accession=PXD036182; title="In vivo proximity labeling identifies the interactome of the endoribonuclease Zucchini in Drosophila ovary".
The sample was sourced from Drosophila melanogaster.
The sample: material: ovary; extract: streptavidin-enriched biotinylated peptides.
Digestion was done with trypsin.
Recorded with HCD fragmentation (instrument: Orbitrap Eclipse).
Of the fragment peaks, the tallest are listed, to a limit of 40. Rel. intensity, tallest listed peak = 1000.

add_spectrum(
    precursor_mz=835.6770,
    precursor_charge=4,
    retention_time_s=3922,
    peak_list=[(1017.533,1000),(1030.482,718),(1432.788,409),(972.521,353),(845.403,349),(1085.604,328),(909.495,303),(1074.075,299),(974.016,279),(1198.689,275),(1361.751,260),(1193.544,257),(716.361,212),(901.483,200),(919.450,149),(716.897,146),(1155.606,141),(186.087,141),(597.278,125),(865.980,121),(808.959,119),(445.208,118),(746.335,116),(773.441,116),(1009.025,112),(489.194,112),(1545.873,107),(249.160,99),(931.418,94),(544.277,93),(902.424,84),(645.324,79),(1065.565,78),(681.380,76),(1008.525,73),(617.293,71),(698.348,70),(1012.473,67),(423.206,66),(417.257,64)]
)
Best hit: VPAFETAEGQYLSESNAIAYLLANEQLRGGK
Probability correct: 80%
Close rivals: PVAFETAEGQYLSESNAIAYLLANEQLRGGK (20%)
Precursor neutral mass: 3338.679 Da
Annotated peaks for the leading candidate: y(19)^2+ = 1017.53; b(10) = 1030.48; y(13) = 1432.79; y(9) = 972.52; b(8) = 845.40; y(10) = 1085.60; y(17)^2+ = 909.50; y(20)^2+ = 1074.08; y(18)^2+ = 974.02; y(11) = 1198.69; y(12) = 1361.75; b(11) = 1193.54; b(7) = 716.36; y(8) = 901.48; y(13)^2+ = 716.90; y(21)^2+ = 1155.61; GQ internal = 186.09; y(16)^2+ = 865.98; y(15)^2+ = 808.96; PAFE internal = 445.21; y(14)^2+ = 773.44; y(19)-NH3^2+ = 1009.03; y(14) = 1545.87; b(5) = 544.28; b(9) = 902.42; b(6) = 645.32; y(20)-NH3^2+ = 1065.57; y(12)^2+ = 681.38; y(19)-H2O^2+ = 1008.53; PAFETA internal = 617.29; b(7)-H2O = 698.35; b(10)-H2O = 1012.47; y(4) = 417.26